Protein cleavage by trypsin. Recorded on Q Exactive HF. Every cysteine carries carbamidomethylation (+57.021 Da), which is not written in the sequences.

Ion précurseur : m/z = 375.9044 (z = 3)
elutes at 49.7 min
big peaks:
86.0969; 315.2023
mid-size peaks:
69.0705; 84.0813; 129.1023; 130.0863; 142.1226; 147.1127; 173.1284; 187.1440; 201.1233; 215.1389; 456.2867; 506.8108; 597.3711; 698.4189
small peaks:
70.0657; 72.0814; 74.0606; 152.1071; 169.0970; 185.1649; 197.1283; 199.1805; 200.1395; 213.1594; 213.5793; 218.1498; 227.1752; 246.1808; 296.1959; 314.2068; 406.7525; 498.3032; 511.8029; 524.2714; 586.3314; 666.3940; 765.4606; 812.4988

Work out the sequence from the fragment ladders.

Charge 3+ and m/z 375.9044 put the neutral mass of the precursor at 1124.691 Da.

The y ions, taken from the C-terminus, build up from water plus a proton (19.018):
y1 147.1127: +128.0949 = K
y2 218.1498: +71.0371 = A
y3 315.2023: +97.0525 = P
y5 586.3314: +271.1291 = possibly D + R (order not shown)
y7 812.4988: +226.1674 = a mass that would fit L/I + L/I
Mass difference, last y ion to MH+: 313.20 = a gap that this step does not resolve

b ladder, read from the N-terminal end, beginning with a proton (1.007):
b2 215.1389: +214.1316 = possibly L/I + T (order not shown)
b3 314.2068: +99.0679 = V

These singly charged ions give only part of the sequence: [214.1316]V[226.1674][271.1291]PAK.

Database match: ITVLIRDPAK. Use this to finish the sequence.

- IT: calculated 214.132, observed 214.1316
- LI: calculated 226.168, observed 226.1674
- RD: calculated 271.128, observed 271.1291
Calculated mass 1124.692 Da; observed 1124.691 Da.

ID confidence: 0.99
Fragment ions: 86.0969 immonium L/I, 315.2023 y3, 147.1127 y1, 506.8108 y9^2, 187.1440 a2, 456.2867 y8^2, 201.1233 y2-17, 215.1389 b2, 129.1023 y1-18, 130.0863 y1-17, 84.0813 immonium K-17, 72.0814 immonium V, 406.7525 y7^2, 199.1805 internal LI-28, 812.4988 y7, 218.1498 y2, 498.3032 internal LIRD, 70.0657 immonium P, 169.0970 internal PA, 185.1649 internal VL-28, 197.1283 b2-18, 314.2068 b3, 586.3314 y5, 74.0606 y1^2, 213.1594 internal VL, 200.1395 y2-18, 227.1752 internal LI, 296.1959 b3-18